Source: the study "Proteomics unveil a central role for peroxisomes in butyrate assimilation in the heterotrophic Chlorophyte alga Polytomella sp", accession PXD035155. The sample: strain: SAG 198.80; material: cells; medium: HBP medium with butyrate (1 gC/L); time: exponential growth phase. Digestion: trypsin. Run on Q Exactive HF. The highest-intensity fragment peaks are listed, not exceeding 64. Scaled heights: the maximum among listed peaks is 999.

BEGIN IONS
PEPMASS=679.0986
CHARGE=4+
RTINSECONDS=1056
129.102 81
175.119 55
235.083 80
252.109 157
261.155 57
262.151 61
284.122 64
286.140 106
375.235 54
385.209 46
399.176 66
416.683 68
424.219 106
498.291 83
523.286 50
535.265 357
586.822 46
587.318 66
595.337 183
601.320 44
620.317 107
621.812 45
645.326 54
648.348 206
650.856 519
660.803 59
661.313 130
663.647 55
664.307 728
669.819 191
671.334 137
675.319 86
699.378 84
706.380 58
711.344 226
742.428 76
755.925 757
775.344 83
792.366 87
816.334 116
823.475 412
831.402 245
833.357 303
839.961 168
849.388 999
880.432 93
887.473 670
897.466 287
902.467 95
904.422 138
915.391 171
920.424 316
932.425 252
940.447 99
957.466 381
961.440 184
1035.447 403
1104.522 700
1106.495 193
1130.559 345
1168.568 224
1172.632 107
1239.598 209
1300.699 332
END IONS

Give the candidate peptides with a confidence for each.
VGEVLKPNTPHQPLPAN(deam)AGQEC(cam)LSR
Match confidence: 0.99

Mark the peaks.
a2+ 129.102 | y1+ 175.119 | y2+ 262.151 | PAN(deam) internal 284.122 | b3+ 286.140 | y3+ 375.235 | b4+ 385.209 | y7-NH3++ 416.683 | b5+ 498.291 | y4+ 535.265 | b11++ 586.822 | b12++ 650.856 | y5+ 664.307 | PNTPHQ internal 675.319 | b13++ 699.378 | b14++ 755.925 | y6-NH3+ 775.344 | y6+ 792.366 | b16++ 839.961 | y7+ 849.388 | y8+ 920.424 | y9+ 1035.447 | y10+ 1106.495 | b11+ 1172.632 | b12+ 1300.699

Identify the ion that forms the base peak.
Identity of m/z 849.388: y7+ - the last 7 residues (GQECLSR), charge 1+.